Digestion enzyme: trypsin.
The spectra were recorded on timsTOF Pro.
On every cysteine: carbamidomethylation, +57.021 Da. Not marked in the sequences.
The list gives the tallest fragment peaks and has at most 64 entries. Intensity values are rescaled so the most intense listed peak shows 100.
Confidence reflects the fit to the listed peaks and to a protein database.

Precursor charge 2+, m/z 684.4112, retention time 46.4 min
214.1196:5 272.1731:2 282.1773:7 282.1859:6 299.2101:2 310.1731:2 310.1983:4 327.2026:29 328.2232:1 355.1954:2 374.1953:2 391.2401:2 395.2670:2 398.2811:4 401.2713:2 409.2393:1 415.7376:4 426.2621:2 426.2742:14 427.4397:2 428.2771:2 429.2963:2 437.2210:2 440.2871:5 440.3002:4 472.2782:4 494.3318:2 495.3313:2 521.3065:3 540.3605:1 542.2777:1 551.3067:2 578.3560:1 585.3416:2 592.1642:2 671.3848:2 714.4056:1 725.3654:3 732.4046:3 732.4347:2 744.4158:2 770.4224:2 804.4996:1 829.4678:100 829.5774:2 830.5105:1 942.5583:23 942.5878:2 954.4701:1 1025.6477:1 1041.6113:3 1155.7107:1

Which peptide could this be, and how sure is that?
VNLVIPFQGKPR
Assignment confidence: almost certain

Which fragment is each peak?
{"b(2)": 214.12, "y(2)": 272.17, "a(3)": 299.21, "b(3)-17": 310.17, "b(3)": 327.20, "b(4)-17": 409.24, "b(4)": 426.27, "internal NLVI": 440.29, "y(9)^2": 521.31, "y(5)": 585.34, "y(6)": 732.40, "y(7)": 829.47, "y(8)": 942.56, "y(9)": 1041.61}

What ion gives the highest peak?
The peak at m/z 829.4678 is assigned to y(7), which represents the last 7 residues (PFQGKPR), charge 1+.

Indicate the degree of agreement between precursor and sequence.
Theoretical m/z = 684.4115, thus error = -0.5 ppm.

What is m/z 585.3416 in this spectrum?
The peak at m/z 585.3416 is assigned to y(5), which represents the last 5 residues (QGKPR), charge 1+.